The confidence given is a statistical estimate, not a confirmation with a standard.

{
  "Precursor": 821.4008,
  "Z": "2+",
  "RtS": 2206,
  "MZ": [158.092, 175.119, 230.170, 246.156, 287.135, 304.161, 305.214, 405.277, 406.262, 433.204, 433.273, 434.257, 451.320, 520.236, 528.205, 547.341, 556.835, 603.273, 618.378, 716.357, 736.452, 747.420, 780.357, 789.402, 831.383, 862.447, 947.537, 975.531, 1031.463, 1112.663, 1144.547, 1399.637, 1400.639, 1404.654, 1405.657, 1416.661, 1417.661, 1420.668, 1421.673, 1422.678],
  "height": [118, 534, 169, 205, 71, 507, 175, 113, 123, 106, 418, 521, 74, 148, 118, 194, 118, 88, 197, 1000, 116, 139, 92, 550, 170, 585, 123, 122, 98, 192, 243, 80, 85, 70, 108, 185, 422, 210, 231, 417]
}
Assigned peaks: y1 175.119, y2 304.161, y3 433.204, y4 520.236, y6 780.357, b1 434.257, b2 547.341, b3 618.378, b4 747.420, b5 862.447, b6 975.531, y1-17 158.092, y2-17 287.135, y5-64 603.273, y6-64 716.357, y7-64 831.383, y9-64 1031.463, y10-64 1144.547, a1 406.262, a6 947.537, precursor-64^2+ 789.402, whole tag 305.214
Hits:
1) [TMTpro]-ELAEDIM[Oxidation]SEER (prob. 0.99)
PTMs: a TMTpro tag on the N-terminus and oxidation on M7 | Elemental formula: C61[13C]7H113N15[15N]2O27S | Monoisotopic mass: 1640.7888 Da | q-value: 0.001 | Taxon: Rattus norvegicus | Precursor neutral mass: 1640.787 Da | Order not shown by the fragments: none

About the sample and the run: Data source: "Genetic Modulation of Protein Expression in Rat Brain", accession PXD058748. The sample derives from Rattus norvegicus. Sample conditions: material: whole brain. Proteins were proteolysed with trypsin. Acquisition: HCD on Orbitrap Fusion.